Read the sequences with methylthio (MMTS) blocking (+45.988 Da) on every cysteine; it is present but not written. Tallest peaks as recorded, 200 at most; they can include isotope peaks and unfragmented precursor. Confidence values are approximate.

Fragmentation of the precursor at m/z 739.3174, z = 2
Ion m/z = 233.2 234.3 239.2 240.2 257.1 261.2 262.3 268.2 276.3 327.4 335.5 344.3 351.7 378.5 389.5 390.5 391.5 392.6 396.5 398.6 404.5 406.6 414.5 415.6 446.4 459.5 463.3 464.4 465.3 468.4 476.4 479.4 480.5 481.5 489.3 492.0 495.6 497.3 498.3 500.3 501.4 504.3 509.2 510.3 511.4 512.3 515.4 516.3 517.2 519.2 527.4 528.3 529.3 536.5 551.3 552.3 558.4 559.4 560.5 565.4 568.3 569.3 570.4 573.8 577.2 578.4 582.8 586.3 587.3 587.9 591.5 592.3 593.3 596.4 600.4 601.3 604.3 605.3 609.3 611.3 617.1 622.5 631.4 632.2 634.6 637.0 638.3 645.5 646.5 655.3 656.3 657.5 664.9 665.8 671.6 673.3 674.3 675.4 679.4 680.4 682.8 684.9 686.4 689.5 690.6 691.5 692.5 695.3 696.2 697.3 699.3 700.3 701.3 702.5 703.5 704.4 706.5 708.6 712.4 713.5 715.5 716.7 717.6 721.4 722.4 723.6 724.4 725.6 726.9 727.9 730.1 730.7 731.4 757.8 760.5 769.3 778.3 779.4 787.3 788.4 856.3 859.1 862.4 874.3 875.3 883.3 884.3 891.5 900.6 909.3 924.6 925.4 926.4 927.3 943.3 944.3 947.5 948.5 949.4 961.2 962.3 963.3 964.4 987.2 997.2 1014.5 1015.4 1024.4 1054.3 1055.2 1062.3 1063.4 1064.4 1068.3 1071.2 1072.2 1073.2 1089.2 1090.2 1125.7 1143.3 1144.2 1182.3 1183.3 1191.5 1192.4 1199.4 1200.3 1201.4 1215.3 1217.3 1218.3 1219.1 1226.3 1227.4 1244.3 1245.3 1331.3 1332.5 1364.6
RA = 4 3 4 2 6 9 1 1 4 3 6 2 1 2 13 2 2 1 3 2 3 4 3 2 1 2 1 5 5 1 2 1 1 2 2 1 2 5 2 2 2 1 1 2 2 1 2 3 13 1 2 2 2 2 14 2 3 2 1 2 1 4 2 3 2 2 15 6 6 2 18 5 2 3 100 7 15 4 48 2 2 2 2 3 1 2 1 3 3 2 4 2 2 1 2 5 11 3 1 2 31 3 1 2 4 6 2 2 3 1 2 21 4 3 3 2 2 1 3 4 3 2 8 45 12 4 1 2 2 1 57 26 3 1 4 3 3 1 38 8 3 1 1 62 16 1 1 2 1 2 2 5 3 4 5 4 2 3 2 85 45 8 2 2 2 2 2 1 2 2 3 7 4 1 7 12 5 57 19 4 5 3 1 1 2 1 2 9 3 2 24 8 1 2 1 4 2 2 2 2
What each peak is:
| m/z | ion |
|---|---|
| 600.4 | y11-H2O^2+ |
| 961.2 | y9 |
| 874.3 | y8 |
| 730.1 | prec-H2O^2+ |
| 1089.2 | y10 |
| 609.3 | y11^2+ |
| 962.3 | y9 isotope |
| 787.3 | y7 |
| 682.8 | y12^2+ |
| 1217.3 | y11 |
| 700.3 | y6 |
| 1090.2 | y10 isotope |
| 875.3 | y8 isotope |
| 604.3 | b5 |
| 551.3 | y5 |
| 517.2 | b4 |
| 674.3 | b6-NH3 |
| 261.2 | b2 |
| 1218.3 | y11 isotope |
| 788.4 | y7 isotope |
| 587.3 | b5-NH3 |
| 586.3 | b5-H2O |
| 691.5 | b6 |
| 943.3 | y9-H2O |
| 673.3 | b6-H2O |
| 701.3 | y6 isotope |
| 927.3 | b8 |
| 233.2 | a2 |
| 605.3 | b5 isotope |
| 675.4 | b6-NH3 isotope |
| 778.3 | b7 |
| 856.3 | y8-H2O |
| 769.3 | y7-H2O |
| 909.3 | b8-H2O |
| 1014.5 | b9 |
| 552.3 | y5 isotope |
| 692.5 | b6 isotope |
| 1015.4 | b9 isotope |
| 779.4 | b7 isotope |
Shortlist:
1) IFQQSSSCSETSK	high, 99%
Modifications: only the fixed ones
Chemical formula: C59H96N16O24S2
Monoisotopic mass: 1476.6225 Da
Precursor error: -1.5 ppm
Explained intensity: 59%
Cleavages seen: 9 of 12
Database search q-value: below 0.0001
Species: Bemisia tabaci
Observed mass: 1476.620 Da
Residues the ladder does not order: E10-K13

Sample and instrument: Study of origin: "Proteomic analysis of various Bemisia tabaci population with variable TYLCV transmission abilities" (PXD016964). The sample was sourced from Bemisia tabaci. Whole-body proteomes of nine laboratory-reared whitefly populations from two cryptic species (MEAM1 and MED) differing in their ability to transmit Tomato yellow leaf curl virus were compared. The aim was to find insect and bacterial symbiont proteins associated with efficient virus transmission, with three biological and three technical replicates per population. Experimental condition: material: whole adult insects; medium: cotton seedlings. The protease used was trypsin. Acquisition instrument: LTQ Orbitrap Velos. Fragments were measured at unit resolution, so match them within 0.5 m/z.